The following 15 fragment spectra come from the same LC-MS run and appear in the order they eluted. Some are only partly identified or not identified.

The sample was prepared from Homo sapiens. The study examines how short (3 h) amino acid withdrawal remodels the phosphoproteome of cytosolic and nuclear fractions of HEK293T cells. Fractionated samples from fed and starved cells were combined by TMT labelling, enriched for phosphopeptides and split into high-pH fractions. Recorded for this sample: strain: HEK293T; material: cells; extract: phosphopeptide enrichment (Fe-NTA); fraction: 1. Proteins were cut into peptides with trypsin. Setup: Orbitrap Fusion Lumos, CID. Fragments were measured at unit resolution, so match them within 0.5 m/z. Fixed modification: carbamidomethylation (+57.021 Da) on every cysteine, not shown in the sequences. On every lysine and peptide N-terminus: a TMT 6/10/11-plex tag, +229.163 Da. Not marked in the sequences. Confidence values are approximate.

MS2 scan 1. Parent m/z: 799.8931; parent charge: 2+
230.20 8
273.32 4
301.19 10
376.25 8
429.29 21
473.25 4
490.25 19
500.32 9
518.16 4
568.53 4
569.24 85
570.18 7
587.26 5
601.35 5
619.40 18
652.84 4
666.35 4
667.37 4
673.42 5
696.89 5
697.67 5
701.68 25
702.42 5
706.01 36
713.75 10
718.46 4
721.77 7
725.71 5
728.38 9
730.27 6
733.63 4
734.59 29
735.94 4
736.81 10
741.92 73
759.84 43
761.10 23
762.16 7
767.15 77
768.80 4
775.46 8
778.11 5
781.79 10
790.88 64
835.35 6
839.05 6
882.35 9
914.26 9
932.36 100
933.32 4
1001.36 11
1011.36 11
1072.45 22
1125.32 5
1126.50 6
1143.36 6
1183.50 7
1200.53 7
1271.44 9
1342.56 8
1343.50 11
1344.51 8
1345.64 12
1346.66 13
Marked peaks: 376.25 [y1 +K] | 490.25 [y2 +N] | 619.40 [y3 +E] | 835.35 [y5 +SE] | 932.36 [y6 +P] | 301.19 [b1 +A] | 429.29 [b2 +Q] | 500.32 [b3 +A] | 473.25 [y2-NH3] | 601.35 [y3-H2O] | 1001.36 [y7-H3PO4] | 1072.45 [y8-H3PO4] | 1200.53 [y9-H3PO4] | 569.24 [b4-H3PO4] | 666.35 [b5-H3PO4] | 882.35 [b7-H3PO4] | 1011.36 [b8-H3PO4] | 273.32 [a1] | 790.88 [precursor-H2O^2] | 570.18 [b4-H3PO4+i] | 933.32 [y6+i]
Ranking: {"AQAS[+79.9663]PSEENK": "very strong, 98%"}

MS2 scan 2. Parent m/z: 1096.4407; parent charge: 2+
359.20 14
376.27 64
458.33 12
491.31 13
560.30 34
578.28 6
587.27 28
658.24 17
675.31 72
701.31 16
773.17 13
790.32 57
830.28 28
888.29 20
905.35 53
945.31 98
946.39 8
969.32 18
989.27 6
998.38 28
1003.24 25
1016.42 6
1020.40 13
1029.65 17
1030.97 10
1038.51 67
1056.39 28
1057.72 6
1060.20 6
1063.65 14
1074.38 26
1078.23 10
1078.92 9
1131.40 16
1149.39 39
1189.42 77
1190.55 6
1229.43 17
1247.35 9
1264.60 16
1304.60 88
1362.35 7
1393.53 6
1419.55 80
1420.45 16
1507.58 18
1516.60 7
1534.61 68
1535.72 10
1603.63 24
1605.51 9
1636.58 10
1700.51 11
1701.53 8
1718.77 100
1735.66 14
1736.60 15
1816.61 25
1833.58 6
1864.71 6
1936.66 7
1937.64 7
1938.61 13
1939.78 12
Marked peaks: 376.27 [y1 +K] | 491.31 [y2 +D] | 658.24 [y3 +S[+79.9663]] | 773.17 [y4 +D] | 888.29 [y5 +D] | 1003.24 [y6 +D] | 1247.35 [y8 +ED] | 1362.35 [y9 +D] | 1605.51 [y11 +NE] | 1833.58 [y13 +VE] | 359.20 [b1 +E] | 458.33 [b2 +V] | 587.27 [b3 +E] | 701.31 [b4 +N] | 830.28 [b5 +E] | 945.31 [b6 +D] | 1074.38 [b7 +E] | 1189.42 [b8 +D] | 1304.60 [b9 +D] | 1419.55 [b10 +D] | 1534.61 [b11 +D] | 1816.61 [b13 +S[+79.9663]D] | 560.30 [y3-H3PO4] | 675.31 [y4-H3PO4] | 790.32 [y5-H3PO4] | 905.35 [y6-H3PO4] | 1020.40 [y7-H3PO4] | 1149.39 [y8-H3PO4] | 1229.43 [y8-H2O] | 1264.60 [y9-H3PO4] | 1393.53 [y10-H3PO4] | 1507.58 [y11-H3PO4] | 1636.58 [y12-H3PO4] | 1735.66 [y13-H3PO4] | 1056.39 [b7-H2O] | 1516.60 [b11-H2O] | 1603.63 [b12-H3PO4] | 1718.77 [b13-H3PO4] | 946.39 [b6+i] | 1190.55 [b8+i] | 1420.45 [b10+i] | 1535.72 [b11+i] | 1736.60 [y13-H3PO4+i]
Ranking: {"EVENEDEDDDDS[+79.9663]DK": "very strong, 99%"}

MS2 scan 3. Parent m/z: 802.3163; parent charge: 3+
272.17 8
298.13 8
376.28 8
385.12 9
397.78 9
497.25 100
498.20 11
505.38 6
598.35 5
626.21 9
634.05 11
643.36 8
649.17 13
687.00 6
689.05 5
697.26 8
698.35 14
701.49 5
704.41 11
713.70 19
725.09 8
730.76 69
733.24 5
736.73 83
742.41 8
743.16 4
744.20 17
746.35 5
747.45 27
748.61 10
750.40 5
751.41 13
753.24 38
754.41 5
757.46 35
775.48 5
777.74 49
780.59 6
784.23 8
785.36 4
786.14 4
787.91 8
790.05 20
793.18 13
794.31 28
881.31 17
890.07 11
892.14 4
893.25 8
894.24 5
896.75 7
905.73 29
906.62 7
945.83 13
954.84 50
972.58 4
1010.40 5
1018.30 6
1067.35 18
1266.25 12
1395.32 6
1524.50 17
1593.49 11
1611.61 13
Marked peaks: 272.17 [y2 +PR] | 497.25 [y5 +PGA] | 626.21 [y6 +E] | 697.26 [y7 +A] | 794.31 [y8 +P] | 397.78 [y8^2] | 881.31 [y9 +S] | 1010.40 [y10 +E] | 775.48 [y15^2] | 1266.25 [b10] | 1395.32 [b11 +E] | 698.35 [b11^2] | 1524.50 [b12 +E] | 1611.61 [b13 +S] | 890.07 [b15^2 +PA] | 954.84 [b16^2 +E] | 643.36 [b5-H3PO4] | 649.17 [b11-H3PO4^2] | 713.70 [b12-H3PO4^2] | 1593.49 [b13-H2O] | 757.46 [b13-H3PO4^2] | 905.73 [b16-H3PO4^2] | 945.83 [b16-H2O^2] | 1018.30 [b19-H3PO4^2] | 634.05 [b10^2 or y13^2] | 1067.35 [b19^2 or b20-H3PO4^2] | 498.20 [y5+i]
Ranking: {"AADS[+79.9663]SDS[+79.9663]DGAEESPAEPGAPR": "weak, 50%", "AADSS[+79.9663]DS[+79.9663]DGAEESPAEPGAPR": "weak, 40%", "AADS[+79.9663]S[+79.9663]DSDGAEESPAEPGAPR": "very weak, 10%"}
The doubt is over which residue is modified.

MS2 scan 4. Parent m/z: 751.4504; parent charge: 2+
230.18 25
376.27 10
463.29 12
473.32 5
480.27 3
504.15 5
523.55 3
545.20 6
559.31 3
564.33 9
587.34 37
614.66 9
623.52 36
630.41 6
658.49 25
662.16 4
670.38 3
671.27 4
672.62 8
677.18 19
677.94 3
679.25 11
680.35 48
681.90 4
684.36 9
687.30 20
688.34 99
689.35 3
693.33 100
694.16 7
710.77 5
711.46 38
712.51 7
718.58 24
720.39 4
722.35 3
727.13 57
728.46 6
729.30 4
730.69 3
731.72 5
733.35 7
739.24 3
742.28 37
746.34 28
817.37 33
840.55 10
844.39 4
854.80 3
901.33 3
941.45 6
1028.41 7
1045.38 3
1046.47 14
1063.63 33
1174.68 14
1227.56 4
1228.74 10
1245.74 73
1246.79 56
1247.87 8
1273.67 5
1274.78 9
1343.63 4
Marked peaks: 376.27 [y1 +K] | 463.29 [y2 +S] | 564.33 [y3 +T] | 844.39 [y5 +S[+79.9663]I] | 587.34 [b1 +K] | 658.49 [b2 +A] | 746.34 [y5-H3PO4] | 817.37 [y6-H3PO4] | 840.55 [b4-H3PO4] | 941.45 [b5-H3PO4] | 559.31 [a1] | 630.41 [a2] | 742.28 [precursor-H2O^2]
Ranking: {"KAS[+79.9663]ITSK": "weak, 60%", "KAS[+79.9663]LTSK": "very weak, 35%"}
Mass alone cannot separate the I and L versions.

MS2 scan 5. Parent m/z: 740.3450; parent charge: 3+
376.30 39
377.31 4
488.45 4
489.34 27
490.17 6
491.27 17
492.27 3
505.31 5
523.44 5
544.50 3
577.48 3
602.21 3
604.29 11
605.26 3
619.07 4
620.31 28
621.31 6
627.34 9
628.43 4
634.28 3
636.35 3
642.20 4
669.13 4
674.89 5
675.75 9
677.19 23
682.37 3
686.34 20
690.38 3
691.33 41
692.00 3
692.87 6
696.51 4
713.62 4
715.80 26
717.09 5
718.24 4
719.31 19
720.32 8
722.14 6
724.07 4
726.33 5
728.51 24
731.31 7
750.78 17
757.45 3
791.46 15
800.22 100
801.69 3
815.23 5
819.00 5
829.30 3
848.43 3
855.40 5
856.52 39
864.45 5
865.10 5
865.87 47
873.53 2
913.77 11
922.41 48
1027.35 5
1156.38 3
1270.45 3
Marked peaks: 376.30 [y1 +K] | 489.34 [y2 +I] | 620.31 [y3 +M] | 848.43 [y5 +EV] | 602.21 [b3 +ENE] | 1027.35 [b6 +T[+79.9663]DE] | 1156.38 [b7 +E] | 1270.45 [b8 +N] | 686.34 [b9^2 +T] | 750.78 [b10^2 +E] | 865.87 [b12^2 +VM] | 922.41 [b13^2 +I] | 677.19 [b9-H2O^2] | 791.46 [b11-H2O^2] | 873.53 [b13-H3PO4^2] | 719.31 [y4 or y10^2] | 800.22 [b11^2 or b5-H3PO4] | 913.77 [b13-H2O^2 or b13-NH3^2] | 377.31 [y1+i] | 490.17 [y2+i] | 621.31 [y3+i]
Ranking: {"ENET[+79.9663]DEENTEVMIK": "very strong, 98%"}

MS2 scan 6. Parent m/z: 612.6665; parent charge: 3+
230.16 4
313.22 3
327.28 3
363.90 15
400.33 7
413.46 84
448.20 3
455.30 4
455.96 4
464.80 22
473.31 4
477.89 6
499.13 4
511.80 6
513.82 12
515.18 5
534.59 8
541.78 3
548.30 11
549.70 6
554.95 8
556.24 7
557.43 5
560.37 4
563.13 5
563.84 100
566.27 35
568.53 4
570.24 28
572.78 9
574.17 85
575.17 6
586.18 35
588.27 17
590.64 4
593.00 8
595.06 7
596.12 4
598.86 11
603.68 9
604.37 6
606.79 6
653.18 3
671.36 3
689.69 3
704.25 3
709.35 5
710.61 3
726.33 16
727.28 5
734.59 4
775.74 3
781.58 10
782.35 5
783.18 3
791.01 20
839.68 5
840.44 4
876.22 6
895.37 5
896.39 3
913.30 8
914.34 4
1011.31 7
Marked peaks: 726.33 [y4] | 363.90 [y4^2] | 413.46 [y5^2 +V] | 477.89 [y6^2 +E] | 534.59 [y7^2 +L] | 1011.31 [b7] | 671.36 [b5-H3PO4] | 574.17 [b4-H3PO4 or y8-H2O^2] | 727.28 [y4+i]
Ranking: {"MGSS[+79.9663]PLEVPKPR": "moderate, 75%", "MGS[+79.9663]SPLEVPKPR": "very weak, 25%"}
The doubt is over which residue is modified.

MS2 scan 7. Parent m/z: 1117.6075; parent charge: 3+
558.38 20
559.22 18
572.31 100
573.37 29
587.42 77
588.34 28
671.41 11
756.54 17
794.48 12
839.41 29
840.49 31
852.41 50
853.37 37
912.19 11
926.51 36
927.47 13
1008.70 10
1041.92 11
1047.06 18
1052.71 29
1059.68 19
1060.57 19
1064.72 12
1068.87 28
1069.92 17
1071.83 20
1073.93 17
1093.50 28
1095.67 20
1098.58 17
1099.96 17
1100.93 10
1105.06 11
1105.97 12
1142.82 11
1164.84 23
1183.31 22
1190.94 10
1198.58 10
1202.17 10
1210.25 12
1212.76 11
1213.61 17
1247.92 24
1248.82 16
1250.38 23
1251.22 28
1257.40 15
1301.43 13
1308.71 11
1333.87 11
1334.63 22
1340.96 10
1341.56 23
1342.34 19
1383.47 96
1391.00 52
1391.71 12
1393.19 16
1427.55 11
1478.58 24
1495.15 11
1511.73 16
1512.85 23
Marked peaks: 572.31 [y3 +PVK] | 671.41 [y4 +V] | 839.41 [y6 +PA] | 926.51 [y7 +S] | 1511.73 [y12] | 756.54 [y12^2] | 1250.38 [y21^2] | 587.42 [b1 +K] | 852.41 [b4 +PPA] | 1213.61 [b7 +PPS[+79.9663]] | 558.38 [b7-H3PO4^2] | 1391.71 [b9-H2O] | 1333.87 [y24-H3PO4^2 or y23^2] | 1340.96 [b21^2 or b22-H3PO4^2] | 573.37 [y3+i] | 588.34 [b1+i] | 927.47 [y7+i]
Ranking: {"KPPAPPS[+79.9663]PVQSQSPSTNWSPAVPVK": "weak, 60%", "KPPAPPSPVQSQS[+79.9663]PSTNWSPAVPVK": "very weak, 25%"}
The doubt is over which residue is modified.

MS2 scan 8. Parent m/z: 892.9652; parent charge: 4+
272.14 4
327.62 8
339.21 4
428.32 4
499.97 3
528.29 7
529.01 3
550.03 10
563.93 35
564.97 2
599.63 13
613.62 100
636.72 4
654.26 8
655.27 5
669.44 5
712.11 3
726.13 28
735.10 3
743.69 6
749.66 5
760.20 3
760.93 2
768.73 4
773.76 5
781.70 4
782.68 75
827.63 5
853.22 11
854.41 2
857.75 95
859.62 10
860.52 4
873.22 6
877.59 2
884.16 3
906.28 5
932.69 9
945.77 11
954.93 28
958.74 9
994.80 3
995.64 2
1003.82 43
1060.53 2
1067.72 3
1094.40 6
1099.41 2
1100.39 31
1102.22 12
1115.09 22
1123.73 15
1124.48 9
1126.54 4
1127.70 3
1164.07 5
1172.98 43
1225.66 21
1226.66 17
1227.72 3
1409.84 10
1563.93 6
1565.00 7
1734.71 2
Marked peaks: 272.14 [y2 +PR] | 428.32 [y3 +R] | 654.26 [y5 +PE] | 327.62 [y5^2] | 827.63 [y14^2] | 954.93 [y17^2 +PSA] | 1003.82 [y18^2 +P] | 669.44 [y18^3] | 1172.98 [y21^2 +PQL] | 932.69 [y26^3] | 499.97 [b4^2] | 528.29 [b5^2 +G] | 1126.54 [b6 +A] | 563.93 [b6^2] | 1225.66 [b7 +V] | 613.62 [b7^2] | 726.13 [b9^2 +PQ] | 1563.93 [b10 +L] | 958.74 [b14^2] | 1100.39 [b26^3] | 1115.09 [y20-H2O^2] | 782.68 [b10^2 or y22-H3PO4^3] | 857.75 [y24^3 or y16-H3PO4^2] | 1123.73 [y21-H3PO4^2 or y20^2] | 1127.70 [b6+i] | 1226.66 [b7+i] | 1565.00 [b10+i]
Ranking: {"KWPQGAVPQLPPSAPATSEMTTT[+79.9663]PERPR": "very weak, 35%", "KWPQGAVPQLPPSAPATS[+79.9663]EMTTTPERPR": "very weak, 30%", "KWPQGAVPQLPPSAPAT[+79.9663]SEMTTTPERPR": "very weak, 10%", "KWPQGAVPQLPPSAPATSEMTT[+79.9663]TPERPR": "very weak, 10%"}
The doubt is over which residue is modified.

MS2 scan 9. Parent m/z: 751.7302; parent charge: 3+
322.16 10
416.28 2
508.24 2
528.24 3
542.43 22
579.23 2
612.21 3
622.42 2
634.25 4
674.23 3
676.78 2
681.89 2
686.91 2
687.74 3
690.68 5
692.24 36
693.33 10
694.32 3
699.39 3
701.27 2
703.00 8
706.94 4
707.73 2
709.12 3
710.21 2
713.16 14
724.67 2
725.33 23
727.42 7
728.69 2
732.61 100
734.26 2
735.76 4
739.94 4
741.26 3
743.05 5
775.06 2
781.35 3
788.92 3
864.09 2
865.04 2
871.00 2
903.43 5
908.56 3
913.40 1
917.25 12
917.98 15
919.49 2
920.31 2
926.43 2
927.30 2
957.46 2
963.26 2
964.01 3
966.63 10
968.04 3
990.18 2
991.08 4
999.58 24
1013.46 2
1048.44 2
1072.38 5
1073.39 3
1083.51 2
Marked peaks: 322.16 [y2 +FR] | 508.24 [y4 +GE] | 692.24 [y6 +PS] | 919.49 [y13^2] | 1083.51 [b5] | 542.43 [b5^2] | 966.63 [b13^2] | 674.23 [y6-H2O] | 788.92 [y12-H3PO4^2] | 732.61 [b9-H3PO4^2] | 917.98 [b13-H3PO4^2] | 991.08 [b14-H3PO4^2] | 693.33 [y6+i]
Ranking: {"SVYFKPSLT[+79.9663]PSGEFR": "strong, 95%"}

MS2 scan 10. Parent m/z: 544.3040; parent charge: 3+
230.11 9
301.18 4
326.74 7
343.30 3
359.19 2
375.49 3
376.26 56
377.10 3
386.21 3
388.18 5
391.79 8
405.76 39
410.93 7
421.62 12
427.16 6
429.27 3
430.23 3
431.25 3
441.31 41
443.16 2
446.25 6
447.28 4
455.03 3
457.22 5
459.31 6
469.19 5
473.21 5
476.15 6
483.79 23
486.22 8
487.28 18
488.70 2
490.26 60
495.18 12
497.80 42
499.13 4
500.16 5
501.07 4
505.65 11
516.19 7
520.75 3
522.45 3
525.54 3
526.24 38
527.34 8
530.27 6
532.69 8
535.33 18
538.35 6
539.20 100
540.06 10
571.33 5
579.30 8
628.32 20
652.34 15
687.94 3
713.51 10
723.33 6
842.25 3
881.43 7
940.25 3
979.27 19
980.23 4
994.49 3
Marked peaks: 376.26 [y1 +K] | 539.20 [y2 +Y] | 652.34 [y3 +I] | 723.33 [y4 +A] | 410.93 [y5^2 +P] | 571.33 [y8^2 +PGS[+79.9663]] | 343.30 [b1 +L] | 979.27 [b7] | 628.32 [b9^2 +IY] | 405.76 [b6-H3PO4^2] | 881.43 [b7-H3PO4] | 441.31 [b7-H3PO4^2] | 994.49 [b8-H3PO4] | 497.80 [b8-H3PO4^2] | 579.30 [b9-H3PO4^2] | 490.26 [b2 or b7^2] | 377.10 [y1+i] | 540.06 [y2+i] | 980.23 [b7+i]
Ranking: {"LFPGS[+79.9663]PAIYK": "very strong, 99%"}

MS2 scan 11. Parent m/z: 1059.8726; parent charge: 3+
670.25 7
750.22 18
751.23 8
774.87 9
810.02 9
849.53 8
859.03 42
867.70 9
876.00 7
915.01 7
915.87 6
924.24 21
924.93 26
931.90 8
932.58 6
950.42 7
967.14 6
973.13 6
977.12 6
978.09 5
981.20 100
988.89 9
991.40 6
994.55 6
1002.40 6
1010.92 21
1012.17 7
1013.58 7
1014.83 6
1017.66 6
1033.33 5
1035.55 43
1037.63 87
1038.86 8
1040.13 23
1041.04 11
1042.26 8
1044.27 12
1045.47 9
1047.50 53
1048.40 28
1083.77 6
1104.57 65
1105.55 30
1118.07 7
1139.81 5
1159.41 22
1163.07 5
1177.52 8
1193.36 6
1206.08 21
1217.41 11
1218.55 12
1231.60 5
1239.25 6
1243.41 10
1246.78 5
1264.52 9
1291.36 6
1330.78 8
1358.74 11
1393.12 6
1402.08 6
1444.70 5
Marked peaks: 849.53 [y6] | 950.42 [y7 +T] | 1047.50 [y8 +P] | 1104.57 [y9 +G] | 1217.41 [y10 +L] | 1330.78 [y11 +L] | 774.87 [b12^2] | 867.70 [b14^2 +SV] | 924.24 [b15^2 +I] | 981.20 [b16^2 +L] | 1037.63 [b17^2 +L] | 1243.41 [b22^2] | 670.25 [b5-H3PO4] | 1177.52 [b9-H3PO4] | 1264.52 [b10-H3PO4] | 859.03 [b14-H2O^2] | 931.90 [b16-H3PO4^2] | 988.89 [b17-H3PO4^2] | 750.22 [y5 or b5-H2O] | 1048.40 [y8+i] | 1105.55 [y9+i]
Ranking: {"AGWGS[+79.9663]PCHLSGESVILLGPTVGTESK": "strong, 90%"}

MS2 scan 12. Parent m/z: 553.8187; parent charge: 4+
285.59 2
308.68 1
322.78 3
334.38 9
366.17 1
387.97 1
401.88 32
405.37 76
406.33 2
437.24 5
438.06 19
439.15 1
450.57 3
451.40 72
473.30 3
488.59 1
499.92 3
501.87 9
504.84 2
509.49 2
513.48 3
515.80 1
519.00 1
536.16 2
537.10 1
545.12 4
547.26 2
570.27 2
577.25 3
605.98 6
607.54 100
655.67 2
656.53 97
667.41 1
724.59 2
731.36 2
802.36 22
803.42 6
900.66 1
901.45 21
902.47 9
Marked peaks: 473.30 [y2 +PK] | 570.27 [y3 +P] | 334.38 [y4^2 +P] | 501.87 [y7^2 +PAS[+79.9663]] | 656.53 [y10^2 +PVL] | 577.25 [b3 +TVF] | 731.36 [b5 +PG] | 802.36 [b6 +A] | 401.88 [b6^2] | 901.45 [b7 +V] | 451.40 [b7^2] | 499.92 [b8^2 +P] | 605.98 [b10^2 +VL] | 509.49 [y8-H3PO4^2] | 607.54 [y10-H3PO4^2 or y9^2] | 803.42 [b6+i] | 902.47 [b7+i]
Ranking: {"TVFPGAVPVLPAS[+79.9663]PPPK": "very strong, 99%"}

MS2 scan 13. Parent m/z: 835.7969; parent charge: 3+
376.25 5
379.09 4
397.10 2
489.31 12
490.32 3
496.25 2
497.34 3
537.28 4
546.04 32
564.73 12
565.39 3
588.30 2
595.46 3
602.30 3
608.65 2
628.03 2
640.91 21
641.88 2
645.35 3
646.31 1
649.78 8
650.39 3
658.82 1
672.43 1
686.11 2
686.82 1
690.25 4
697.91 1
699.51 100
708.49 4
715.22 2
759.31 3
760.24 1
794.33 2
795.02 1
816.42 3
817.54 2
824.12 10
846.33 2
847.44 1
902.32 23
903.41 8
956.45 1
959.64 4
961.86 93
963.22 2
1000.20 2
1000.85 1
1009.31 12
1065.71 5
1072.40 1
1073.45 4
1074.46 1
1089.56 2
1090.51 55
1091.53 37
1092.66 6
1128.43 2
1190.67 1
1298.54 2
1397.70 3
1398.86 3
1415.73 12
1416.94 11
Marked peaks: 376.25 [y1 +K] | 489.31 [y2 +L] | 645.35 [y4 +GV] | 759.31 [y5 +N] | 1090.51 [y8 +PFS] | 546.04 [y8^2] | 902.32 [b6] | 564.73 [b8^2 +PE] | 1415.73 [b11 +STV] | 959.64 [b16^2] | 1009.31 [b17^2 +V] | 1065.71 [b18^2 +L] | 649.78 [b10-H2O^2] | 1397.70 [b11-H2O] | 699.51 [b11-H2O^2] | 490.32 [y2+i] | 646.31 [y4+i] | 760.24 [y5+i] | 903.41 [b6+i] | 1091.53 [y8+i] | 1398.86 [b11-H2O+i]
Ranking: {"AIT[+79.9663]PPLPESTVPFSNGVLK": "very strong, 98%"}

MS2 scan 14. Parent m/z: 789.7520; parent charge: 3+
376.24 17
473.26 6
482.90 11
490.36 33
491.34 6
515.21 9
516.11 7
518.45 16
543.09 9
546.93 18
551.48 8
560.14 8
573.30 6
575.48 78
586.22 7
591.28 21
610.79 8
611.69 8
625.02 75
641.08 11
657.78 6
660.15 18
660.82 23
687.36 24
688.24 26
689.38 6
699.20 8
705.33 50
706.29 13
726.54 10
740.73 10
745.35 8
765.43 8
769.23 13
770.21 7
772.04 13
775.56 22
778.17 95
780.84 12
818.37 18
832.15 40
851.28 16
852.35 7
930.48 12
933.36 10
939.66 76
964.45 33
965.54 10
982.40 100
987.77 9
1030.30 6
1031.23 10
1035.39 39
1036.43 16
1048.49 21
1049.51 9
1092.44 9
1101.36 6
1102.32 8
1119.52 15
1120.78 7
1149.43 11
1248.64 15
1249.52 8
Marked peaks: 376.24 [y1 +K] | 490.36 [y2 +N] | 591.28 [y3 +T] | 705.33 [y4 +N] | 818.37 [y5 +I] | 933.36 [y6 +D] | 1048.49 [y7 +D] | 1119.52 [y8 +A] | 851.28 [b5] | 964.45 [b6 +L] | 1035.39 [b7 +A] | 1092.44 [b8 +G] | 1149.43 [b9 +G] | 575.48 [b9^2] | 1248.64 [b10 +V] | 625.02 [b10^2] | 660.82 [b11^2 +A] | 775.56 [b13^2 +DD] | 832.15 [b14^2 +I] | 939.66 [b16^2 +NT] | 473.26 [y2-NH3] | 573.30 [y3-H2O] | 687.36 [y4-H2O] | 657.78 [y11-H2O^2] | 726.54 [b13-H3PO4^2] | 930.48 [b16-H2O^2] | 491.34 [y2+i] | 706.29 [y4+i] | 852.35 [b5+i] | 965.54 [b6+i] | 1036.43 [b7+i] | 1049.51 [y7+i] | 1249.52 [b10+i]
Ranking: {"MS[+79.9663]LPLLAGGVADDINTNK": "very strong, 99%"}

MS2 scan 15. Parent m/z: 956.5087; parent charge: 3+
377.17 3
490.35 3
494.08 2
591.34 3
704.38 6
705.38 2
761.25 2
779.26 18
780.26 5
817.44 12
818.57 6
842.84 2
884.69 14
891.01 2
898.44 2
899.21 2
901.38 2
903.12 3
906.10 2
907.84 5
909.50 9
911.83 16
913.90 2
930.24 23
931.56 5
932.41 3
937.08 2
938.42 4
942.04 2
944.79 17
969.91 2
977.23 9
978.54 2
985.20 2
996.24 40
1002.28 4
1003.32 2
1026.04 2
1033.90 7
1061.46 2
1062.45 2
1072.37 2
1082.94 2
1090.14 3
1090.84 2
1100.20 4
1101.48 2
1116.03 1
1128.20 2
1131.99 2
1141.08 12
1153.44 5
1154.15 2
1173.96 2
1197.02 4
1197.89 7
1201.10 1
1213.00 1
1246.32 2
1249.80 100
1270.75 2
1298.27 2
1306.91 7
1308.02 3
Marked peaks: 779.26 [y7] | 1100.20 [y10 +PGS[+79.9663]] | 1026.04 [y20^2] | 377.17 [b1 +F] | 490.35 [b2 +I] | 591.34 [b3 +T] | 704.38 [b4 +L] | 817.44 [b5 +L] | 884.69 [b15^2] | 1002.28 [y10-H3PO4] | 911.83 [y18-H2O^2] | 977.23 [y20-H3PO4^2] | 1090.14 [y22-H3PO4^2] | 1141.08 [y23-H3PO4^2] | 1197.02 [y24-H3PO4^2] | 996.24 [b18-H3PO4^2] | 705.38 [b4+i] | 780.26 [y7+i] | 818.57 [b5+i]
Ranking: {"FITLLLPGGAQTAVRPGS[+79.9663]PSTSTMR": "strong, 95%"}